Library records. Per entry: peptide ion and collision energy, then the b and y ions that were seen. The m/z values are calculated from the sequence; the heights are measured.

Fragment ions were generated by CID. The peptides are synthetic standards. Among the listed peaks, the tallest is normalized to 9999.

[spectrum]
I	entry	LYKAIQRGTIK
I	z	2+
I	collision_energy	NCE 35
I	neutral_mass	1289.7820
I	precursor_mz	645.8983
mz	Int.	ion
507.8246	9999	y9++
886.5469	8476	y8
589.3708	6611	b5
572.8455	5590	b10++
815.5098	5253	y7
1014.6418	3051	y9
1144.6837	3051	b10
476.2867	2881	b4
574.3671	2541	y5
702.4257	2541	y6
516.3035	2203	b9++
443.7771	1526	y8++
873.5305	1356	b7
260.1969	1017	y2
418.2660	1017	y4
1031.5996	1017	b9
359.2183	678	b6++
465.7796	678	b8++
277.1547	508	b2
405.2496	508	b3
437.2689	508	b7++
717.4294	508	b6
930.5519	508	b8
361.2445	339	y3

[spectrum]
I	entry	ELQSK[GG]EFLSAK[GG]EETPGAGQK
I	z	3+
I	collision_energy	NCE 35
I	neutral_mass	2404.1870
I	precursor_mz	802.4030
mz	Int.	ion
658.3519	9999	y7
1018.0082	7299	y17++
557.3042	6899	y6
916.4371	6699	y9
579.7911	4099	y10++
615.3097	3300	y11++
853.4232	3300	y15++
787.3945	3100	y8
974.4922	2300	y16++
788.9019	1999	y14++
715.3677	1500	y13++
745.3859	1400	b11++
1089.5575	1400	b8
1158.5750	1300	y10
1082.0375	1200	y18++
874.4285	900	b13++
1229.6121	900	y11
332.1928	600	y3
829.4050	600	b6
1247.6266	600	b10
460.2514	500	y5
700.3624	400	b5
924.9523	400	b14++
976.4734	400	b7
1037.5081	400	b17++
1130.0480	400	b19++
1176.5895	400	b9
458.2245	300	b4
588.7984	300	b9++
624.3170	300	b10++
243.1339	200	b2
329.6796	200	y7++
371.1925	200	b3
403.2299	200	y4
1001.9894	200	b16++
1138.5795	200	y19++
1316.6440	200	y12
809.9072	100	b12++
1066.0188	100	b18++

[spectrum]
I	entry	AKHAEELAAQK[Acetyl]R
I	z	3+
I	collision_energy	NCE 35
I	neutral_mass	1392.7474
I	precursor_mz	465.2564
mz	Int.	ion
544.3202	9999	y4
425.7245	9301	b8++
390.2060	5400	b7++
473.2831	5297	y3
615.3573	5297	y5
272.6637	1999	y4++
345.2245	1999	y2
308.1823	1800	y5++
779.4046	1600	b7
850.4418	1000	b8
364.7243	800	y6++
525.2723	800	b10++
666.3206	800	b6
597.8149	700	y10++
408.2354	500	b4
537.2780	500	b5
175.1190	400	y1
237.1452	400	y3++
333.6639	400	b6++
610.3251	400	b11++
728.4413	400	y6
200.1394	300	b2
269.1426	200	b5++
429.2456	200	y7++
921.4789	200	b9
337.1983	100	b3

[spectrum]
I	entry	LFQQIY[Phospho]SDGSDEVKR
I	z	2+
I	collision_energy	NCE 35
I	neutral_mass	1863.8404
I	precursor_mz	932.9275
mz	Int.	ion
1235.4940	9999	y10
790.4053	8500	y7
992.4644	5698	y9
1348.5780	3701	y11
531.3250	3200	y4
905.4323	2900	y8
1075.4496	2600	b8
873.3906	2300	b6
876.3854	2099	y14++
517.2769	1800	b4
1334.5300	1600	b11
630.3610	1500	b5
733.3839	1200	y6
402.2823	900	y3
646.3519	900	y5
389.2183	800	b3
802.8513	800	y13++
1562.6410	600	b13
1219.5031	500	b10
1690.7360	500	b14
845.8716	400	b14++
960.4227	400	b7
1132.4711	400	b9
1463.5726	400	b12
303.2139	300	y2
618.2506	300	y10++
674.7927	300	y11++
738.8220	300	y12++
1476.6366	300	y12
496.7358	200	y9++
395.7063	100	y7++
453.2198	100	y8++

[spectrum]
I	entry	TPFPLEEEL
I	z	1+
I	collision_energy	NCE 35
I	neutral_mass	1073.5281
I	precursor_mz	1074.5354
mz	Int.	ion
729.3665	9999	y6
876.4349	7001	y7
943.4407	6098	b8
814.3981	2600	b7
685.3555	1899	b6
556.3130	1400	b5
973.4877	600	y8

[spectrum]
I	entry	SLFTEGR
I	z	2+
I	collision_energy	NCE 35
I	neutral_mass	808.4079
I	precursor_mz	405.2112
mz	Int.	ion
609.2991	9999	y5
201.1234	3401	b2
462.2307	2099	y4
305.1532	1400	y5++
348.1918	1200	b3
361.1830	500	y3
232.1404	300	y2
449.2395	300	b4
578.2820	100	b5

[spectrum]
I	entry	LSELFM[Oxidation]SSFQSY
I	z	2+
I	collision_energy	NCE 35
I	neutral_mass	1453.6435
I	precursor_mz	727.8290
mz	Int.	ion
718.3043	9999	y6
1186.5449	8180	b10
865.3397	7876	y7
590.3184	5754	b5
1012.4081	5151	y8
737.3538	4545	b6
269.1132	3938	y2
544.2402	3938	y4
631.2722	3938	y5
824.3859	3938	b7
1273.5769	3635	b11
443.2500	3332	b4
911.4179	3029	b8
1058.4863	2727	b9
397.1718	2121	y3
330.1660	1514	b3
1125.4921	1212	y9

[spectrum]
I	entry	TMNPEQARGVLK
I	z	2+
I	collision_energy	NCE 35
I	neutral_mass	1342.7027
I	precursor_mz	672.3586
mz	Int.	ion
997.5789	9999	y9
556.3146	9301	y10++
499.2931	5698	y9++
1197.6045	3601	b11
1084.5204	3401	b10
1111.6218	2500	y10
771.4835	2300	y7
643.4250	2199	y6
621.8348	2099	y11++
572.3879	1400	y5
233.0954	1300	b2
260.1969	1100	y2
928.4305	900	b8
573.2337	800	b5
599.3058	800	b11++
772.3294	800	b7
900.5261	800	y8
347.1384	700	b3
416.2867	600	y4
542.7639	500	b10++
701.2923	500	b6
444.1911	400	b4
450.7667	400	y8++
493.2296	300	b9++
359.2653	200	y3
985.4520	200	b9

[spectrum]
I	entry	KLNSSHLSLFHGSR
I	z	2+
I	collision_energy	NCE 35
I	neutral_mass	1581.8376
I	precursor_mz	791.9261
mz	Int.	ion
803.4158	9999	y7
727.8786	8422	y13++
1053.5588	6489	y9
916.4999	5966	y8
671.3365	5439	y12++
780.4363	4736	b7
603.2997	4211	y5
456.2314	3508	y4
716.3839	3156	y6
1140.5908	2983	y10
1227.6229	2632	y11
980.5524	2280	b9
1127.6207	2280	b10
667.3522	2106	b6
1264.6797	2106	b11
319.1725	1930	y3
530.2933	1404	b5
867.4683	1228	b8
614.3151	1053	y11++
1341.6658	1053	y12
632.8435	702	b11++
1408.7332	702	b13
262.1510	526	y2
356.2292	526	b3
443.2613	526	b4
527.2831	526	y9++
570.7991	526	y10++
661.3542	526	b12++
1454.7499	526	y13
564.3140	351	b10++
458.7536	175	y8++
490.7798	175	b9++
704.8702	175	b13++
1321.7012	175	b12

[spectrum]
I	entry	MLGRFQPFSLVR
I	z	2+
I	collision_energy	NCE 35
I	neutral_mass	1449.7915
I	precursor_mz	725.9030
mz	Int.	ion
718.4246	9999	y6
993.5516	7333	y8
1276.6871	6498	b11
458.2544	3166	b4
733.3814	2834	b6
846.4832	2834	y7
1177.6187	2834	b10
977.5026	2333	b8
603.8408	1999	y10++
605.3228	1666	b5
1064.5345	1500	b9
474.3035	1333	y4
1149.6527	1166	y9
245.1318	1000	b2
532.7709	1000	b9++
660.3828	1000	y11++
575.3300	833	y9++
589.3130	833	b10++
387.2714	666	y3
489.2549	500	b8++
621.3719	500	y5
830.4341	500	b7
274.1874	333	y2
302.1533	333	b3
359.7159	333	y6++
415.7207	333	b7++
423.7452	333	y7++
638.8472	167	b11++
1206.6742	167	y10